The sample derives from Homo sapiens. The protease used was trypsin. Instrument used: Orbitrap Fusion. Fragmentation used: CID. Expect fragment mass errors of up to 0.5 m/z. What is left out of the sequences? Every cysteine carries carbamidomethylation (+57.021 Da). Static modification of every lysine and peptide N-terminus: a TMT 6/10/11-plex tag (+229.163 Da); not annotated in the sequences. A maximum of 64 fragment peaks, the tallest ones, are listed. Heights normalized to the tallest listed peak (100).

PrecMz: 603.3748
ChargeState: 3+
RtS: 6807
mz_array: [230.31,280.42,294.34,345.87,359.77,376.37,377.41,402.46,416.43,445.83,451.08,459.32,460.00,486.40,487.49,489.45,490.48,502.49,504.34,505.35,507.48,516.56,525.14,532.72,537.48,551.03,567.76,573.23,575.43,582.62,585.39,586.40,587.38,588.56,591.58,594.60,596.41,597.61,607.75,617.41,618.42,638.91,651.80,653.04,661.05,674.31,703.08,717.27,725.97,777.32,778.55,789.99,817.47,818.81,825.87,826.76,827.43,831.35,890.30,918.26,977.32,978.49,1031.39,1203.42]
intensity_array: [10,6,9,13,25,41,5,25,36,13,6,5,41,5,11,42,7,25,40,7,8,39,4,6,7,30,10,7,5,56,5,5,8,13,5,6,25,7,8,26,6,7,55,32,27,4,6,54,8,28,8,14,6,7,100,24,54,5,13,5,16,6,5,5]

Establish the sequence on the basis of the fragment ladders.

Precursor m/z = 603.3748, charge = 3+, neutral mass = 1807.103 Da.

Stepping through the y ions from the C-terminus, beginning from water plus a proton (19.018):
y1 376.37: +357.35 = K(+229.16)
y2 504.34: +127.97 = Q
y3 617.41: +113.07 = L/I
y4 777.32: +159.91 = C(+57.02)
y5 890.30: +112.98 = L/I
y6 977.32: +87.02 = S
End of the y ladder to MH+: 830.79 = a gap of unknown composition

The b-ion series, read from the N-terminus, with a start of 1.007 (one proton):
b1 587.38: +586.37 = K(+229.16) with the terminal +229.16
b3 831.35: +243.97 = a gap (could be D + E, or F + P, or L/I + M, or M(+15.99) + P, in either order)

Result: K(243.97 Da)SLCLQK, incomplete where a mass is shown. Mass does not tell L from I, so L stands for either.

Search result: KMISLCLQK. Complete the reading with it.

MI accounts for the 243.97 gap (calc. 244.125).
Its calculated mass is 1807.103 Da, and the precursor gives 1807.103.

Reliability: 0.99
Peak annotations:
b1++	294.34
b2++	359.77
y1+	376.37
y1+ M+1	377.41
b3++	416.43
y5++	445.83
b4++	460.00
y2-H2O+	486.40
y6++	489.45
y2+	504.34
y2+ M+1	505.35
b5-H2O++	507.48
b5++	516.56
b1+	587.38
b6++	596.41
y3+	617.41
y3+ M+1	618.42
b8++	717.27
y4+	777.32
b3+	831.35
y5+	890.30
y6+	977.32
y6+ M+1	978.49